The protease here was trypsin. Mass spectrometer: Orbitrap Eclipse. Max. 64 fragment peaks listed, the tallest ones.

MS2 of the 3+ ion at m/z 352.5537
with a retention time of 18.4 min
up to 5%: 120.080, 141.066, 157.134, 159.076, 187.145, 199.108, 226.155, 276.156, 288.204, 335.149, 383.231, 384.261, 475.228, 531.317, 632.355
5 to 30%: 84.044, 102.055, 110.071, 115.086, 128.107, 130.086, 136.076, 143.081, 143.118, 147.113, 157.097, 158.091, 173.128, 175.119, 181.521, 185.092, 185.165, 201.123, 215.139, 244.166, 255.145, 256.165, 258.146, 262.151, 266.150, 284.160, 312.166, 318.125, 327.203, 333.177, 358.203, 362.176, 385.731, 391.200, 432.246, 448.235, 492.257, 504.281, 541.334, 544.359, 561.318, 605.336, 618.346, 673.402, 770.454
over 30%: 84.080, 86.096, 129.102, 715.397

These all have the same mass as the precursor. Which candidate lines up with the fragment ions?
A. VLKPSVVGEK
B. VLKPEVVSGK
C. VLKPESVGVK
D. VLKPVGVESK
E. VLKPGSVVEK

VLKPSVVGEK (A). Looking at matched b and y ions, we get 8 for A, 4 for B, 4 for C, 4 for D and 6 for E.

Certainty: 0.99
Marked peaks:
- E-H2O immonium, 84.044
- K-NH3 immonium, 84.080
- L/I immonium, 86.096
- E immonium, 102.055
- y1-H2O, 129.102
- y1-NH3, 130.086
- y1, 147.113
- a2, 185.165
- VVG internal, 256.165
- y2-H2O, 258.146
- PSV-H2O internal, 266.150
- y2, 276.156
- PSV internal, 284.160
- y3, 333.177
- y7++, 358.203
- y4, 432.246
- y5, 531.317
- y6, 618.346
- y7, 715.397
Further peaks fit a co-eluting peptide: LATPEIQKR, 3+, precursor 352.55. Ions: y1 175.119, b4 383.231, y4 544.359, y5 673.402, y6 770.454